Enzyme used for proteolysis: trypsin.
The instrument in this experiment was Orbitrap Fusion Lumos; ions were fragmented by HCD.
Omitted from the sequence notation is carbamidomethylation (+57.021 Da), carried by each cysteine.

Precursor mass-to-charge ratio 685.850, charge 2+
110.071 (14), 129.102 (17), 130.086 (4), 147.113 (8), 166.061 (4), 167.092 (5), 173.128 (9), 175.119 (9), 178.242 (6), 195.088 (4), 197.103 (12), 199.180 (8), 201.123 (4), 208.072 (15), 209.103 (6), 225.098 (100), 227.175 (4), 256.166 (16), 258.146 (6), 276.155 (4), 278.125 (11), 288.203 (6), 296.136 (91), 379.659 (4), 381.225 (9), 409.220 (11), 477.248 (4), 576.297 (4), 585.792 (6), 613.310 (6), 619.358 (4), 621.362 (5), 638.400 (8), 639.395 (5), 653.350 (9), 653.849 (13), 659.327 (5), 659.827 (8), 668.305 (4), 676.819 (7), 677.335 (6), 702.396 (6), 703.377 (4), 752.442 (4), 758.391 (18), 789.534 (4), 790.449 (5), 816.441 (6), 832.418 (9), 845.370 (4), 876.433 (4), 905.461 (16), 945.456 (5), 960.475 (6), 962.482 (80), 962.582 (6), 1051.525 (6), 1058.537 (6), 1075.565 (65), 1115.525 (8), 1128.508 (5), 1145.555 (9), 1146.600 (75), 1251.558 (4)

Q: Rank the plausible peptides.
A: SHAIGFANNLGNR
Certainty: confident

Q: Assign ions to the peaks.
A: 110.071 imm. H, 175.119 y1+, 197.103 a2+, 209.103 internal HA, 225.098 b2+, 278.125 b3-H2O+, 296.136 b3+, 381.225 a4+, 409.220 b4+, 613.310 b6+, 677.335 parent-NH3++, 758.391 y7+, 905.461 y8+, 945.456 y9-NH3+, 962.482 y9+, 1058.537 y10-NH3+, 1075.565 y10+, 1146.600 y11+

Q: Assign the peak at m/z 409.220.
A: Peak at m/z 409.220, assigned b4+: the first 4 residues (SHAI), charge 1+.

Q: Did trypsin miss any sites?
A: None were missed.